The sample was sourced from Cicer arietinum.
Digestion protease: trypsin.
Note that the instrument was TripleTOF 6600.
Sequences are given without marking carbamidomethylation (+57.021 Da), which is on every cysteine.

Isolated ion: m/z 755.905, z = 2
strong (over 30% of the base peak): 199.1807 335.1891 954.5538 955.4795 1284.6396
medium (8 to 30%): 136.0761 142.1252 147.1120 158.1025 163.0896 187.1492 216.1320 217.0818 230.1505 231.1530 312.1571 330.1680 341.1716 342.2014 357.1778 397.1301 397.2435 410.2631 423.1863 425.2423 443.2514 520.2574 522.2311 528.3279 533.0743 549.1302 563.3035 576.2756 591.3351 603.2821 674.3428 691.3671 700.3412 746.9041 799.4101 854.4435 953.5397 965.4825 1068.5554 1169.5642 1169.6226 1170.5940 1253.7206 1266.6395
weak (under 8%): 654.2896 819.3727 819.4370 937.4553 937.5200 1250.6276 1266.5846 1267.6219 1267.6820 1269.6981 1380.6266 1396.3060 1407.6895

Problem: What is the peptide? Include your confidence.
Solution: LLDTLTYQEVTSK
Assignment confidence: almost certain, 99%

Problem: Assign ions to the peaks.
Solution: Imm-Y (136.0761); y(1) (147.1120); a(2) (199.1807); y(2)-18 (216.1320); int DT (217.0818); int LDT-18 (312.1571); int LDT (330.1680); y(3) (335.1891); b(3) (342.2014); int QEV (357.1778); b(4)-18 (425.2423); b(4) (443.2514); y(5) (563.3035); y(6)-17 (674.3428); y(6) (691.3671); parent-18^2+ (746.9041); y(8)-18 (937.4553); y(8) (955.4795); y(9) (1068.5554); y(10) (1169.6226); y(11)-18 (1266.6395); y(11)-17 (1267.6219); y(11) (1284.6396)